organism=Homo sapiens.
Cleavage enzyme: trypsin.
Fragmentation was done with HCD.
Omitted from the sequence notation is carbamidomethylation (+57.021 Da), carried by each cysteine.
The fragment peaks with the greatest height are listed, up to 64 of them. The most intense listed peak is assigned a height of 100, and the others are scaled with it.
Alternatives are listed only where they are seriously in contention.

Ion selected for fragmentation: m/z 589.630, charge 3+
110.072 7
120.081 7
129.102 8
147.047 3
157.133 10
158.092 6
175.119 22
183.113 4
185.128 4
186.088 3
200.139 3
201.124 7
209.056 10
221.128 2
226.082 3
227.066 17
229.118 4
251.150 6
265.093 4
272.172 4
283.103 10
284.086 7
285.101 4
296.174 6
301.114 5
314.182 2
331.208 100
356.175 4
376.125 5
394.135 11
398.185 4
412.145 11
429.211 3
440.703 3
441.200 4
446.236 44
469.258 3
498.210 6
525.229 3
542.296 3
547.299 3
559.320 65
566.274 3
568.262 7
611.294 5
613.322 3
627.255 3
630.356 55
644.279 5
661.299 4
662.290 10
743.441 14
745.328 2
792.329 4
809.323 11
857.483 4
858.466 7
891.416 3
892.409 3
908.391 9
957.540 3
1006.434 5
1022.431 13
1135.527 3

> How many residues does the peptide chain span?
A total of 16 residues.

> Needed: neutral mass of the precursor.
The calculation (m/z − 1.00728) × 3 returns 1765.868 Da.

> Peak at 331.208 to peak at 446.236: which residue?
Observed difference: 115.028. Matching residue: aspartate (D). Residue mass: 115.027.

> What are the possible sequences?
ENGQLHMVN(deam)LALDGVR (prob. 0.90)

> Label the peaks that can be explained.
175.12 (y1) | 331.21 (y3) | 446.24 (y4) | 559.32 (y5) | 630.36 (y6) | 743.44 (y7) | 858.47 (y8) | 957.54 (y9) | 613.32 (y11^2) | 301.11 (b3) | 158.09 (y1-NH3) | 314.18 (y3-NH3) | 429.21 (y4-NH3) | 542.30 (y5-NH3) | 226.08 (b2-H2O) | 227.07 (b2-NH3) | 283.10 (b3-H2O) | 284.09 (b3-NH3) | 412.15 (b4-NH3) | 525.23 (b5-NH3) | 661.30 (b6-H2O) | 662.29 (b6-NH3) | 891.42 (b8-H2O) | 1006.43 (b9-H2O) | 157.13 (int(LA-CO)) | 185.13 (int(LA)) | 186.09 (int(GQ)) | 201.12 (int(N(deam)L-CO)) | 229.12 (int(N(deam)L)) | 251.15 (int(LH)) | 110.07 (H immonium)

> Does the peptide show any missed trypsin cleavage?
No site was missed.

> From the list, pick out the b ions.
b3.

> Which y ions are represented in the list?
y1, y3, y4, y5, y6, y7, y8, y9 and y11.

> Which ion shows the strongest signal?
m/z 331.208 is identified as y3, representing the last 3 residues (GVR), charge 1+.